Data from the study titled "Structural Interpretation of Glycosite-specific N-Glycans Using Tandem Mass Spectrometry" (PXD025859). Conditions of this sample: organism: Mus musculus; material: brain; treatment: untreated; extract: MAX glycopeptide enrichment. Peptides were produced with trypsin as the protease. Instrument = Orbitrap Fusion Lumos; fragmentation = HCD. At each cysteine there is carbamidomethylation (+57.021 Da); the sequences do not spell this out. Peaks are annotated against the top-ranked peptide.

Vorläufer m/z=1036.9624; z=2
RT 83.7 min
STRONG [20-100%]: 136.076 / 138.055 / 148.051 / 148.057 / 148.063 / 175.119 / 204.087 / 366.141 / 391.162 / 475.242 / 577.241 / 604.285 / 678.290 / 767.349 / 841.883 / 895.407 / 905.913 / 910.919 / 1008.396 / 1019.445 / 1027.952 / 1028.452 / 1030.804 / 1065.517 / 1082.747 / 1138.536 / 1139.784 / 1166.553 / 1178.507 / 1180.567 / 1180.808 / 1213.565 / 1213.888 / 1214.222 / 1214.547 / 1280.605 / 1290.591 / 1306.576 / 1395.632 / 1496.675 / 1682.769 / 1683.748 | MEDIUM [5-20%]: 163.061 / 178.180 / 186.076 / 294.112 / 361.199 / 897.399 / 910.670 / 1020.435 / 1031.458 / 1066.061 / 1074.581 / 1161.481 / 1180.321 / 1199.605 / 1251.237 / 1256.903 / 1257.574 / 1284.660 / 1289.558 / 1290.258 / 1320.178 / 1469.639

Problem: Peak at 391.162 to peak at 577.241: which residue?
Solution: Observed 186.079, residue mass 186.079, matched to tryptophan (W).

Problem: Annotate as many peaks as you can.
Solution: y1 +R 175.119, y2 +W 361.199, y3 +N 475.242, y4 +E 604.285, y5 +Y 767.349, y6 +Q 895.407, y8 +GL 1065.517, y9 +T 1166.553, y10 +N 1280.605, y11 +D 1395.632, y12 +T 1496.675, y13 +W 1682.769, y13(2+) 841.883, y14(2+) +Q 905.913, b3 +DFQ 391.162, b4 +W 577.241, b5 +T 678.290, b10 1178.507, b11 +Q 1306.576, b12 +Y 1469.639, y14-NH3(2+) 897.399, b10-NH3 1161.481, b11-NH3 1289.558, precursor-H2O(2+) 1027.952, precursor-NH3(2+) 1028.452, immonium Y 136.076

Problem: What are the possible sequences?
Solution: DFQWTDNTGLQYENWR (prob. 0.99)

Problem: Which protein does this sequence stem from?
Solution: Neurocan core protein (Ncan, P55066, Mus musculus), residues 1107 to 1122; the same sequence is also encoded elsewhere (other genes: 2).

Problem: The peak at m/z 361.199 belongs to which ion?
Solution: m/z 361.199 is y2: the last 2 residues (WR), charge 1+.

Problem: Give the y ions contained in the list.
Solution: y1, y2, y3, y4, y5, y6, y8, y9, y10, y11, y12, y13 and y14.

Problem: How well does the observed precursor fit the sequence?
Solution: The m/z should be 1036.9585 in theory, so the error is +3.8 ppm.